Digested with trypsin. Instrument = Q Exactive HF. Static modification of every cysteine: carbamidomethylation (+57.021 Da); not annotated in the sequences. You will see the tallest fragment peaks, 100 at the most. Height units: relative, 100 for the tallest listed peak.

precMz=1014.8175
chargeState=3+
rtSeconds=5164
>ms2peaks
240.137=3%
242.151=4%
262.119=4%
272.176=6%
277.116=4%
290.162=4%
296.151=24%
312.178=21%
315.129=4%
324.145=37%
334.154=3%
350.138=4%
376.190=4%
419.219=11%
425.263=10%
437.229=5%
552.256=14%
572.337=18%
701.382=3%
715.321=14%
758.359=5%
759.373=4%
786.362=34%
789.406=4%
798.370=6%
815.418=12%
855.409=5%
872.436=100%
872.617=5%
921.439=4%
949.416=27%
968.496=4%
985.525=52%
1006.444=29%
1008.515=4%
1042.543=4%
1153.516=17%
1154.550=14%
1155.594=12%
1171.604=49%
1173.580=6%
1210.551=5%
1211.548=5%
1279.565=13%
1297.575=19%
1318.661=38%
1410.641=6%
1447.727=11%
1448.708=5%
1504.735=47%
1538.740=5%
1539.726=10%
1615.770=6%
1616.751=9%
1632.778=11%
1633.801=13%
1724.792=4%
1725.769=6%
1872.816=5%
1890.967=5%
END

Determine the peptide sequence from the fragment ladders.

A neutral mass of 3041.431 Da follows from the precursor at m/z 1014.8175 with charge 3+.

With water plus a proton (19.018) as the starting point, the y ladder from the C-terminus reads:
y2 312.178: +293.160 = tentatively H + R, order unknown
y3 425.263: +113.085 = L/I
y4 572.337: +147.074 = F
y5 701.382: +129.045 = E
y6 815.418: +114.036 = N
y7 872.436: +57.018 = G
y8 985.525: +113.089 = L/I
y9 1171.604: +186.079 = W
y10 1318.661: +147.057 = F
y ion 1504.735: +186.074 = tentatively W, or A + D, or E + G, order unknown
y ion 1632.778: +128.043 = Q
Beyond the last y ion, up to the whole peptide (MH+): 1409.66 = residues not identified by this step

b ladder as read from the N-terminus, with a proton (1.007) as the base:
b2 324.145: +323.138 = tentatively H + W, order unknown
b3 437.229: +113.084 = L/I
b4 552.256: +115.027 = D
b5 715.321: +163.065 = Y
b6 786.362: +71.041 = A
b7 949.416: +163.054 = Y
b8 1006.444: +57.028 = G
b9 1153.516: +147.072 = F
b10 1210.551: +57.035 = G
b11 1297.575: +87.024 = S
b12 1410.641: +113.066 = L/I

The steps fix <gap 323.138>LDYAYGFGSLQ<gap 186.074>FWLGNEFL<gap 293.160>, where a mass stands for residues that they leave open. Any L could be I.

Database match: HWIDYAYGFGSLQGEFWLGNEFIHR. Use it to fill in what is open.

The gap of 323.138 is HW, calculated 323.138.
The gap of 186.074 is GE, calculated 186.064.
The gap of 293.160 is HR, calculated 293.160.
Its calculated mass is 3041.425 Da, and the precursor gives 3041.431.

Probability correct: 99%
Fragment ions: int(LQ) 242.15 | int(GFG) 262.12 | int(EF) 277.12 | a2 296.15 | y2 312.18 | int(QGE) 315.13 | b2 324.15 | int(FW) 334.15 | int(DYA) 350.14 | b3-H2O 419.22 | y3 425.26 | b3 437.23 | b4 552.26 | y4 572.34 | y5 701.38 | b5 715.32 | a6 758.36 | b6 786.36 | b14^2 798.37 | y6 815.42 | y7-NH3 855.41 | y7 872.44 | b7 949.42 | y8-NH3 968.50 | y8 985.53 | b8 1006.44 | b9 1153.52 | y9 1171.60 | b10 1210.55 | b10 13C 1211.55 | b11-H2O 1279.57 | b11 1297.58 | y10 1318.66 | b12 1410.64 | y11 1447.73 | y12 1504.74 | y13-NH3 1615.77 | y13 1632.78 | b15 1724.79